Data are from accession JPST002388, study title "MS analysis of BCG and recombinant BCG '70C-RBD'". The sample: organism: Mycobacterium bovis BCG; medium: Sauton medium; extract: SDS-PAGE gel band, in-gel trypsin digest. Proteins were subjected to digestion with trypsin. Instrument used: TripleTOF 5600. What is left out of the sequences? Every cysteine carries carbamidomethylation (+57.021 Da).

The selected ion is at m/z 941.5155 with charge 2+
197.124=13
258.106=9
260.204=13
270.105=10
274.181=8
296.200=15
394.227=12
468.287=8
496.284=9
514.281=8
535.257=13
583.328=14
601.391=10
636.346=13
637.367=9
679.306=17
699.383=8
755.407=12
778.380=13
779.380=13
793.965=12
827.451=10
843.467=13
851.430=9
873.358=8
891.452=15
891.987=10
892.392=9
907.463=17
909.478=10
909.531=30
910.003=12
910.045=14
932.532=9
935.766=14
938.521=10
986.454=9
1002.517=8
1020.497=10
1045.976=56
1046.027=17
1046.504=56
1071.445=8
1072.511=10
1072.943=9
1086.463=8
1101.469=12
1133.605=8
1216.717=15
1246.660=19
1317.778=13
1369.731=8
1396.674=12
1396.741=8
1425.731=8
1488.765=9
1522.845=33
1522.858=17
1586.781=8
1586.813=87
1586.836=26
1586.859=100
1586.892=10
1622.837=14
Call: VPVPGDTGGAAM(ox)VIDLLLK, good, 90%
Elemental formula: C84H144N20O26S
Backbone bonds with an ion: 9 of 18
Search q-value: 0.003
Identified fragments:
- b2, 197.124
- y2, 260.204
- b3, 296.200
- y5, 601.391
- y17^2, 843.467
- b10, 851.430
- y18^2, 891.987
- parent-CH4SO^2, 909.531
- parent-CH4SO^2+i, 910.045
- parent-H2O^2, 932.532
- y12, 1216.717
- y13, 1317.778
- b15, 1396.674
- y16-CH4SO, 1522.858
- y16, 1586.836
- b17, 1622.837